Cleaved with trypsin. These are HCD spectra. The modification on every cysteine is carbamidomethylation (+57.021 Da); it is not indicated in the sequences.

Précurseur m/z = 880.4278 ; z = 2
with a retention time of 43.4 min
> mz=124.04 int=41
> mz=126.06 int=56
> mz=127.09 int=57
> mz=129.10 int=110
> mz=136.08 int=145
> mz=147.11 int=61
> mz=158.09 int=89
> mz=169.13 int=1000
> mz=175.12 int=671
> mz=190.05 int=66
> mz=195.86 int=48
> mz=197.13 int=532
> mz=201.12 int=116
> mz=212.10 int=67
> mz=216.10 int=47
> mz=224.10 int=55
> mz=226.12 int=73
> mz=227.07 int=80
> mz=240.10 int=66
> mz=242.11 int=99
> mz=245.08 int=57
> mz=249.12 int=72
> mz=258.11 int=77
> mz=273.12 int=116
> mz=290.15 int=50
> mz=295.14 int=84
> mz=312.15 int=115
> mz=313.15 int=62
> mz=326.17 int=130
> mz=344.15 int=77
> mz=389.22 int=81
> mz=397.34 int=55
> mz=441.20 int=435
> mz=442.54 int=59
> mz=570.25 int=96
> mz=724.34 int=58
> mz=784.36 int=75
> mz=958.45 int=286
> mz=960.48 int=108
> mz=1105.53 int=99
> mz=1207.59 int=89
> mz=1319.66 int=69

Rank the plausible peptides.
PVEDLTFPGSAQEVDR
Certainty: 99%

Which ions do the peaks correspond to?
158.09: y1-NH3+ | 169.13: a2+ | 175.12: y1+ | 197.13: b2+ | 216.10: internal GSA | 224.10: internal PGS-H2O | 227.07: internal ED-H2O | 240.10: internal QE-H2O | 242.11: internal PGS | 245.08: internal ED | 249.12: internal TF | 258.11: internal QE | 273.12: y2-NH3+ | 290.15: y2+ | 326.17: b3+ | 344.15: internal VED | 389.22: y3+ | 441.20: b4+ | 570.25: internal PGSAQE | 958.45: y9+ | 1105.53: y10+ | 1319.66: y12+

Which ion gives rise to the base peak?
m/z 169.13 = a2+; the first 2 residues (PV), charge 1+, minus CO.

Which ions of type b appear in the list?
b2, b3 and b4.